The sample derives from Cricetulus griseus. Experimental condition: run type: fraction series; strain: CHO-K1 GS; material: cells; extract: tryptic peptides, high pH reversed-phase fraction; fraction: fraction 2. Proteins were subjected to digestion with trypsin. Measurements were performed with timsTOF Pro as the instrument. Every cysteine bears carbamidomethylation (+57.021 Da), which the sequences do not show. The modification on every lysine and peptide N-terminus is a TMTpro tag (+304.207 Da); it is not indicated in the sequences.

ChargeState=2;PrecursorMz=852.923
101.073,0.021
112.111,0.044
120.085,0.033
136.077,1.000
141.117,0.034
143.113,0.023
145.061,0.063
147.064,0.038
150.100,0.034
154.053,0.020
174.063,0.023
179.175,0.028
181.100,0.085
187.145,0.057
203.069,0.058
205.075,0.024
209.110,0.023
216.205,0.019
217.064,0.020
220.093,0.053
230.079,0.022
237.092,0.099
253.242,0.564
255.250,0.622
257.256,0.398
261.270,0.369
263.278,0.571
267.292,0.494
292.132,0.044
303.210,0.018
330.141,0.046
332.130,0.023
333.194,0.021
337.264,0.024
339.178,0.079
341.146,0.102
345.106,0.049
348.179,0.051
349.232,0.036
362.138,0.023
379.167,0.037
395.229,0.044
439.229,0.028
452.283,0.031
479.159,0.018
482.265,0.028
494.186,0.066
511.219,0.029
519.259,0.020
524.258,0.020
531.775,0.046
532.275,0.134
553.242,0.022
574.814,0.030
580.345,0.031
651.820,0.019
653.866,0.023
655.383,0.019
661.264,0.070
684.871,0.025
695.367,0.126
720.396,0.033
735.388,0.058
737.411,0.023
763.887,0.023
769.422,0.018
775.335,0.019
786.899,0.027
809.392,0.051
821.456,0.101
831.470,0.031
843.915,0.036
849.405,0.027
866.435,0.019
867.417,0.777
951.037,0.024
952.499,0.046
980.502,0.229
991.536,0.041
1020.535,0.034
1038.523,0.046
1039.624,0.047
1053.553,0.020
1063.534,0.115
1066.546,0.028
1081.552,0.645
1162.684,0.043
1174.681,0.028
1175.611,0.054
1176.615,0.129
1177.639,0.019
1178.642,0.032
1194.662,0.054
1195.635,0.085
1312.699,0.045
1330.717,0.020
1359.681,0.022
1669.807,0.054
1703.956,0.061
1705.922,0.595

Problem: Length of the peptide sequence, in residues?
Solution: Length: 12 residues.

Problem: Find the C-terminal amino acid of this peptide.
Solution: Residue: asparagine (N).

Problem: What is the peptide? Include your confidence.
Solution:
#1 FQDGDITLYQSN 99%

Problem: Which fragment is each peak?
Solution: 220.093 [y2]; 511.219 [y4]; 452.283 [b1]; 580.345 [b2]; 695.367 [b3]; 867.417 [b5]; 980.502 [b6]; 1081.552 [b7]; 203.069 [y2-NH3]; 330.141 [y3-H2O]; 494.186 [y4-NH3]; 849.405 [b5-H2O]; 1063.534 [b7-H2O]; 1176.615 [b8-H2O]; 1053.553 [a7]; 843.915 [p-H2O^2]; 136.077 [immonium Y]